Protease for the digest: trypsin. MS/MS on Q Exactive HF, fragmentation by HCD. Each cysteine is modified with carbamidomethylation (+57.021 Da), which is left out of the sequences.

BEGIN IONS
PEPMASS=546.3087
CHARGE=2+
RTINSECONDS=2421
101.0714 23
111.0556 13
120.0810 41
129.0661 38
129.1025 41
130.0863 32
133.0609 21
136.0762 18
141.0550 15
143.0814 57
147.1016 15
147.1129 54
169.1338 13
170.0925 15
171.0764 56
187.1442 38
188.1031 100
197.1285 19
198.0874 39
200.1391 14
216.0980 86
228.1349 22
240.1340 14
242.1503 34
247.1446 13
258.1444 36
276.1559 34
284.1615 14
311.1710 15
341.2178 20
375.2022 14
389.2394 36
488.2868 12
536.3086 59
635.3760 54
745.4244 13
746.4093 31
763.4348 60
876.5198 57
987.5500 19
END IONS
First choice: NTLQVFLEK
Estimated confidence: confident, 99%
Modifications: none
Chemical formula: C50H82N12O15
Theoretical neutral mass: 1090.6023 Da
Precursor error: +0.5 ppm
Explained intensity: 72%
Bond coverage: 7 of 8
Observed mass: 1090.603 Da
Stretches of unproven order: N1-T2
Peaks accounted for: 188.1031 [a2] | 216.0980 [b2] | 763.4348 [y6] | 536.3086 [y4] | 876.5198 [y7] | 147.1129 [y1] | 635.3760 [y5] | 129.1025 [y1-H2O] | 120.0810 [imm(F)] | 198.0874 [b2-H2O] | 389.2394 [y3] | 258.1444 [y2-H2O] | 242.1503 [int LQ] | 276.1559 [y2] | 130.0863 [y1-NH3] | 746.4093 [y6-NH3] | 101.0714 [imm(Q)] | 228.1349 [int QV] | 341.2178 [int LQV] | 311.1710 [b3-H2O] | 375.2022 [int QVF] | 200.1391 [int QV-CO] | 247.1446 [int VF] | 745.4244 [y6-H2O] | 488.2868 [int LQVF]